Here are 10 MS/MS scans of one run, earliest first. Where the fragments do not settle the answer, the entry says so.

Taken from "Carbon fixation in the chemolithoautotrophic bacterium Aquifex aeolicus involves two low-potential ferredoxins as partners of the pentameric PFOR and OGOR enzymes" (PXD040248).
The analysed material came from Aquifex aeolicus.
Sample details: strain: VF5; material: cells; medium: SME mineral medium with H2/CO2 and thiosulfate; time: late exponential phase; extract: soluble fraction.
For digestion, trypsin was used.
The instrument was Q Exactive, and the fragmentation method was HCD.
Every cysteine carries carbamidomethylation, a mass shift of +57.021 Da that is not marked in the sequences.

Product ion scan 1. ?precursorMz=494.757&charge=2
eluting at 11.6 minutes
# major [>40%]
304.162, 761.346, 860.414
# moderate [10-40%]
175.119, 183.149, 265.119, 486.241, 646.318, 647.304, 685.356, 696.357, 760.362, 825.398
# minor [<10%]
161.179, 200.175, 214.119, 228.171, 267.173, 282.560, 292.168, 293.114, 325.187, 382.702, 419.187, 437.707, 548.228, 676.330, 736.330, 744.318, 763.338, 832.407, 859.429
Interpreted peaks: -
Hits: no confident match
Measured neutral mass: 987.499 Da

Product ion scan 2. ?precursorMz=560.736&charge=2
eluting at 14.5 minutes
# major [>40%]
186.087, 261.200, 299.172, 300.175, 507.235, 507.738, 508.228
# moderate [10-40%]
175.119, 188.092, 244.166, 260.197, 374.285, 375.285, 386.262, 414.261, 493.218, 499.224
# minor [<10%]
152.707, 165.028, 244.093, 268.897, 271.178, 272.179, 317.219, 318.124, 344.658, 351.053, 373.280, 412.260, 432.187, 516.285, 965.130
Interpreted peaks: -
Hits: unassigned
Measured neutral mass: 1119.457 Da

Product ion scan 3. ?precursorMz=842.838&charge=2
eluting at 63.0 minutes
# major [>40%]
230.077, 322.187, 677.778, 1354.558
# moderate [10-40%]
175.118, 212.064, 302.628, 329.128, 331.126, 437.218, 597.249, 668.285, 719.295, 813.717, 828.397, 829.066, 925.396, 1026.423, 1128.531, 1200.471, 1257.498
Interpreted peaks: -
Hits: no confident match
Measured neutral mass: 1683.661 Da

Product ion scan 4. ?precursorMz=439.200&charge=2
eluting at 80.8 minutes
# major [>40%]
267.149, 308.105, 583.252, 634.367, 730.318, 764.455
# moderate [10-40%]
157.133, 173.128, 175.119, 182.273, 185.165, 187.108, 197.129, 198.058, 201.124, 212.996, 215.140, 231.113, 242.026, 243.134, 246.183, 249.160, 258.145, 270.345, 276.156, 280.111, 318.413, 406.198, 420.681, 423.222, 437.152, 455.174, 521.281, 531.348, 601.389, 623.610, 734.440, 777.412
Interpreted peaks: -
Hits: not identified
Measured neutral mass: 876.385 Da

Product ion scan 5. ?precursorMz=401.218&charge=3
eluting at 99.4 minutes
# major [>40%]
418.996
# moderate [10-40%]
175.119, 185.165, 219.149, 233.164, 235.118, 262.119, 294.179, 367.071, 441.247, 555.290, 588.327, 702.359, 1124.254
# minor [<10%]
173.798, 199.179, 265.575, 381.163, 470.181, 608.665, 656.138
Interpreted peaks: -
Hits: not identified
Measured neutral mass: 1200.632 Da

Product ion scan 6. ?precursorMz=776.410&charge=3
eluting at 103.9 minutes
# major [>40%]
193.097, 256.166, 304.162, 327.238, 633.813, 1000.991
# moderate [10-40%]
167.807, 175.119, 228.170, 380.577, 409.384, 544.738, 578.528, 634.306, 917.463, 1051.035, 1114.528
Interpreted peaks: {"y18²⁺": 1000.991, "b3": 327.238, "y2": 304.162, "b2": 228.170, "y1": 175.119}
Hits:
- VKVPADADEETVKNIVLSDER	60%
- other	40%
Measured neutral mass: 2326.208 Da

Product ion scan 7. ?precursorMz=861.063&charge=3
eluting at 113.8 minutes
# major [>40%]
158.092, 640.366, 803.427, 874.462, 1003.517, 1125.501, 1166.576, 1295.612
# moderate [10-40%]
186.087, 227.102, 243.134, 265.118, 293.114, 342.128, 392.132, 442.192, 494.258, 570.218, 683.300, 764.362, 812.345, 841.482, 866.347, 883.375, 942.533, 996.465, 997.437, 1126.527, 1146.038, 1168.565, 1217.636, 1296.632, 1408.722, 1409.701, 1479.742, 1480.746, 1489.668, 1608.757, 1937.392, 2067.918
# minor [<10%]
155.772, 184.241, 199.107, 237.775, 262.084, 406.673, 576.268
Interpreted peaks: -
Hits: no peptide assigned
Measured neutral mass: 2580.167 Da

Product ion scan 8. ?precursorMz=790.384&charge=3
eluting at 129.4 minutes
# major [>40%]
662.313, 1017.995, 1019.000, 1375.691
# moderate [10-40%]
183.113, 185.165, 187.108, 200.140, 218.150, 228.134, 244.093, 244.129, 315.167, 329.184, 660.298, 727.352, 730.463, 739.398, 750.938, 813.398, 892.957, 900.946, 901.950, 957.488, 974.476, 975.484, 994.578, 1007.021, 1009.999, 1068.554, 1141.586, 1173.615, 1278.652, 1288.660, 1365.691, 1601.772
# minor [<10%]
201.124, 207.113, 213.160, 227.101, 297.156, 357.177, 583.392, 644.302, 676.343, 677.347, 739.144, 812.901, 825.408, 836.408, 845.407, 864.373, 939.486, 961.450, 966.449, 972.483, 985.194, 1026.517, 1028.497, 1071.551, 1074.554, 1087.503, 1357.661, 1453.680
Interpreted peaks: -
Hits: unassigned
Measured neutral mass: 2368.130 Da

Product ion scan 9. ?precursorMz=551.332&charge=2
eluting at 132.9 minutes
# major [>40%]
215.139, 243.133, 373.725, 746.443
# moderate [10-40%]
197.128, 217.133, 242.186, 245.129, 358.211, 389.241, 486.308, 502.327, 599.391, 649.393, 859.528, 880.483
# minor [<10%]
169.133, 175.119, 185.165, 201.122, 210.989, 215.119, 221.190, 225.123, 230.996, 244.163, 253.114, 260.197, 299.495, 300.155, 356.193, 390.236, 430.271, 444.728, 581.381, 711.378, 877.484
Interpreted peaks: {"a2": 215.139, "b2": 243.133, "y6²⁺": 373.725, "y6": 746.443, "int(PF)": 245.129, "y3": 389.241, "int(LPF)": 358.211, "int(PFIK)": 486.308, "int(PFIKL)": 599.391, "int(IK)": 242.186, "y4": 502.327, "int(PF-CO)": 217.133, "y5": 649.393, "y7": 859.528, "b2-H2O": 225.123, "y7²⁺": 430.271}
Hits:
- EILPFIKLE	95%
Modifications: none
From protein: NYN domain-containing protein (aq_430, O66744)
Measured neutral mass: 1100.649 Da
Stretches of unproven order: E1-I2, K7-E9

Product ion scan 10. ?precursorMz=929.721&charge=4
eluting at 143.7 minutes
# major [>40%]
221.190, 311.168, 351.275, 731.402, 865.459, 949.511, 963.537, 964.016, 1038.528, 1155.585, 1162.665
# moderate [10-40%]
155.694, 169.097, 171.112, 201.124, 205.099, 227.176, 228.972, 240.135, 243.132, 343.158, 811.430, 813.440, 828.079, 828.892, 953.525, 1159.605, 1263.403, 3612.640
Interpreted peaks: -
Hits: none found
Measured neutral mass: 3714.855 Da